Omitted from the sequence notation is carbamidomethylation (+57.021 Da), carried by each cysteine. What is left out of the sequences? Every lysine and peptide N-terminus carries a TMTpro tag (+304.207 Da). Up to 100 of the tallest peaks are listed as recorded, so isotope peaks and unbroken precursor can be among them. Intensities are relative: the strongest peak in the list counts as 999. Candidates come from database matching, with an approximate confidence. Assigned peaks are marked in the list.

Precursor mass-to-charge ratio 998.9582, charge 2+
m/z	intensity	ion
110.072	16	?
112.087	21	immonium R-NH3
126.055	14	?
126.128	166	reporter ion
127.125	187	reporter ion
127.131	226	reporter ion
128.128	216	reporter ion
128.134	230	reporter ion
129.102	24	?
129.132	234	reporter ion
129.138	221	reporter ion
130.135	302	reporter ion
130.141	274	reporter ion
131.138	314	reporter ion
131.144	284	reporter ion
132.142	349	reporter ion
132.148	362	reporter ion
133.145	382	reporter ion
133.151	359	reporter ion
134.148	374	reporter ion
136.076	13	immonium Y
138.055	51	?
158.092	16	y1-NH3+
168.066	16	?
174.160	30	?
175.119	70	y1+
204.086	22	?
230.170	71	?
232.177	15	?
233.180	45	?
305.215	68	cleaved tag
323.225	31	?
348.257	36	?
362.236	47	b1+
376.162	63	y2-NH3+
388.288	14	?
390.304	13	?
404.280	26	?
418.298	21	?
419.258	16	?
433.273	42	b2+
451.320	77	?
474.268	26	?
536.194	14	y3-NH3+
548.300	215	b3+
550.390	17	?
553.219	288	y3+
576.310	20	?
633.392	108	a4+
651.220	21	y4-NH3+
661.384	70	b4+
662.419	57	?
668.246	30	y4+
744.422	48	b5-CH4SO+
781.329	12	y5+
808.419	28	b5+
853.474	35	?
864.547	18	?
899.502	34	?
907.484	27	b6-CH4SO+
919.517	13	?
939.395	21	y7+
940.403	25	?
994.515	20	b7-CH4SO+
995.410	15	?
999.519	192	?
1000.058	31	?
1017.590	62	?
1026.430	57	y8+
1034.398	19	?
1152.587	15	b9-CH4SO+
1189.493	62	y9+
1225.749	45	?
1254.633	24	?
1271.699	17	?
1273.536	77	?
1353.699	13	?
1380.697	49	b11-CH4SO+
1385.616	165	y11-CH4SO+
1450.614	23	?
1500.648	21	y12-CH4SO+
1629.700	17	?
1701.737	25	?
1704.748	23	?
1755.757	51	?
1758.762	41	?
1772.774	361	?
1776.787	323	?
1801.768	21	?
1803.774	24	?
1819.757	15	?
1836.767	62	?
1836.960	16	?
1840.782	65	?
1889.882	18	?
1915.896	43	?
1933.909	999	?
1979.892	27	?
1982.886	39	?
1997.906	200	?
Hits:
- GADIM[+15.9949]YSGTIDCW[+31.9898]R, 0.90
Chemical formula: C78[13C]7H130N20[15N]2O29S2
Error: +1.4 ppm
Cleavages seen: 11 of 13
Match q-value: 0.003
Observed mass: 1995.902 Da
Order not shown by the fragments: G8-T9, C12-W13

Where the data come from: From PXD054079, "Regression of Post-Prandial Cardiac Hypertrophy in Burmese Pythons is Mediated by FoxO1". Source organism: Python bivittatus. Conditions of this sample: material: heart ventricle tissue; mixed: pooled feeding timepoints (TMT multiplex). Enzymatic digestion was performed using trypsin. The peptides were measured on Q Exactive HF-X. Charge deconvolution was applied to those fragments whose charge was readable.